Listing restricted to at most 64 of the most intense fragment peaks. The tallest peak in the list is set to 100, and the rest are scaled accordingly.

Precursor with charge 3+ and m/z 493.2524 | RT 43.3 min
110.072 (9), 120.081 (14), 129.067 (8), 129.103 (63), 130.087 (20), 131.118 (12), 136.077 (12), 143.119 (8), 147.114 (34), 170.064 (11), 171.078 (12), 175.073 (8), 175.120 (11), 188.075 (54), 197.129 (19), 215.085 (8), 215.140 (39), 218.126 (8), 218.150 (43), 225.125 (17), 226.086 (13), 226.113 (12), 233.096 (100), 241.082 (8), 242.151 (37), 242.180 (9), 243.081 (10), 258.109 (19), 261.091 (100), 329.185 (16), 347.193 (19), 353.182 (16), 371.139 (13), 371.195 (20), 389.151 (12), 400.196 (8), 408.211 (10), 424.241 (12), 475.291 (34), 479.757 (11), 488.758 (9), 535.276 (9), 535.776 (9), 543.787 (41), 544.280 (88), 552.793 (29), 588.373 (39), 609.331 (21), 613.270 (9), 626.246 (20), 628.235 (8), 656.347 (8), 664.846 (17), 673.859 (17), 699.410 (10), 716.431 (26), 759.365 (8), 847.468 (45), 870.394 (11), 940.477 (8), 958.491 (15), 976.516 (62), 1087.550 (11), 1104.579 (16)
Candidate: MEIQEMQLKEAK
Assignment confidence: 50%
Other contenders: MELQEMQLKEAK 50%
I/L variants: identical fragment masses.
Fragment assignments, assuming the first:
- 147.114: y1
- 218.150: y2
- 347.193: y3
- 475.291: y4
- 588.373: y5
- 716.431: y6
- 847.468: y7
- 424.241: y7²⁺
- 976.516: y8
- 488.758: y8²⁺
- 1104.579: y9
- 552.793: y9²⁺
- 609.331: y10²⁺
- 673.859: y11²⁺
- 261.091: b2
- 129.103: y1-H2O
- 130.087: y1-NH3
- 329.185: y3-H2O
- 699.410: y6-NH3
- 958.491: y8-H2O
- 479.757: y8-H2O²⁺
- 1087.550: y9-NH3
- 543.787: y9-H2O²⁺
- 544.280: y9-NH3²⁺
- 664.846: y11-H2O²⁺
- 243.081: b2-H2O
- 613.270: b5-H2O
- 233.096: a2
- 242.151: internal IQ
- 258.109: internal QE
- 353.182: internal EIQ-H2O
- 371.139: internal QEM-H2O
- 371.195: internal EIQ
- 389.151: internal QEM

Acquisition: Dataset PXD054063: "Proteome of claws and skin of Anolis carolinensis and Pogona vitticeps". Organisms in this study: Anolis carolinensis and Pogona vitticeps. Recorded for this sample: material: back skin. Peptides were produced with trypsin as the protease. Instrument = Orbitrap Exploris 480; fragmentation = HCD.